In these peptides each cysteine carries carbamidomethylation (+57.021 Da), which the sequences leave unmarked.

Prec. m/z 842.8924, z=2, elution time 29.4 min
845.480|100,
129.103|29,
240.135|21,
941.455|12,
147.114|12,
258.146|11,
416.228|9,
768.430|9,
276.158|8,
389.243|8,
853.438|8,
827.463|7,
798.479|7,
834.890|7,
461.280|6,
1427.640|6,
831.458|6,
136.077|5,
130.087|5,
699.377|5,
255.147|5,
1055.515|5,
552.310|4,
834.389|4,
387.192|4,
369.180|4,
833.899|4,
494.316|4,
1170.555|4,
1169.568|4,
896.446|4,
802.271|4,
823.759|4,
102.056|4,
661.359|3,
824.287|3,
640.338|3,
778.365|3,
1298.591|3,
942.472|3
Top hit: EKEENNGGSTSYLEK (high, 99%)
Modified residues: none
Mass error: +6.8 ppm
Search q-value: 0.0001
Measured neutral mass: 1683.770 Da
Annotated peaks: a1 102.056, y1-H2O 129.103, y1-NH3 130.087, imm Y 136.077, y1 147.114, b2-H2O 240.135, b2 258.146, y2 276.158, b3-H2O 369.180, b3 387.192, y3 389.243, y4 552.310, y14^2 778.365, p-H2O^2 833.899, p-NH3^2 834.389, p-NH3^2+i 834.890, y9 941.455, y10 1055.515, y11 1169.568, y12 1298.591, y13 1427.640

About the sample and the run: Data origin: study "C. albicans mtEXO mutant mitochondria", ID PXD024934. Taxon: Candida albicans. Sample details: material: isolated mitochondria; extract: FASP trypsin digest. For digestion, trypsin was used. Acquisition details: instrument LTQ Orbitrap Elite, fragmentation HCD.